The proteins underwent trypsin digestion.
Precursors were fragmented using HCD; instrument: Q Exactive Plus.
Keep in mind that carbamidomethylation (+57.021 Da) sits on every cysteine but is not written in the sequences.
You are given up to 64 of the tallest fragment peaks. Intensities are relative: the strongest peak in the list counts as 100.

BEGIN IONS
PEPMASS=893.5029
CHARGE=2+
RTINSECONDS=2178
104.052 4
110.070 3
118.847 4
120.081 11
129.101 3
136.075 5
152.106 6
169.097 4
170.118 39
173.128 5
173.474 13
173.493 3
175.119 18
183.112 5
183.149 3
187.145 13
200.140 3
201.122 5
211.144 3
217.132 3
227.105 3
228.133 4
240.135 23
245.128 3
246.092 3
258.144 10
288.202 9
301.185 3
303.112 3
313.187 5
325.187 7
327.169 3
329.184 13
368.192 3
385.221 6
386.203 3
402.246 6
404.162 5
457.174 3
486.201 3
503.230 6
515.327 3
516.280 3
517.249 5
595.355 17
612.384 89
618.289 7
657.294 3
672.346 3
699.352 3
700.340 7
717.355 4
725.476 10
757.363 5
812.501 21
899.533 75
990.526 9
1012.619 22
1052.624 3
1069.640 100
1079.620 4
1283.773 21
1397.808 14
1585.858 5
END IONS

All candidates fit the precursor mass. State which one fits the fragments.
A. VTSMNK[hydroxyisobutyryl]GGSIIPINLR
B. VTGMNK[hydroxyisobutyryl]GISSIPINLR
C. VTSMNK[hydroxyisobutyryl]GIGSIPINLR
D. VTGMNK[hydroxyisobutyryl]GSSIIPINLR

VTGMNK[hydroxyisobutyryl]GISSIPINLR, candidate B. b and y ions matched: 8 for A, 17 for B, 9 for C and 15 for D.

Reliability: 90%
Annotation: 175.119 -> y1 | 288.202 -> y2 | 402.246 -> y3 | 515.327 -> y4 | 612.384 -> y5 | 725.476 -> y6 | 812.501 -> y7 | 899.533 -> y8 | 1012.619 -> y9 | 1069.640 -> y10 | 1283.773 -> y11 | 1397.808 -> y12 | 1585.858 -> y14 | 201.122 -> b2 | 258.144 -> b3 | 503.230 -> b5 | 717.355 -> b6 | 385.221 -> y3-NH3 | 595.355 -> y5-NH3 | 1052.624 -> y10-NH3 | 183.112 -> b2-H2O | 240.135 -> b3-H2O | 486.201 -> b5-NH3 | 699.352 -> b6-H2O | 700.340 -> b6-NH3 | 757.363 -> b7-NH3 | 173.128 -> a2 | 183.149 -> internal IP-CO | 200.140 -> internal IN-CO | 211.144 -> internal IP | 228.133 -> internal IN | 246.092 -> internal MN | 301.185 -> internal NK[hydroxyisobutyryl]-CO | 303.112 -> internal GMN | 325.187 -> internal PIN | 329.184 -> internal NK[hydroxyisobutyryl] | 386.203 -> internal NK[hydroxyisobutyryl]G | 404.162 -> internal TGMN | 104.052 -> M immonium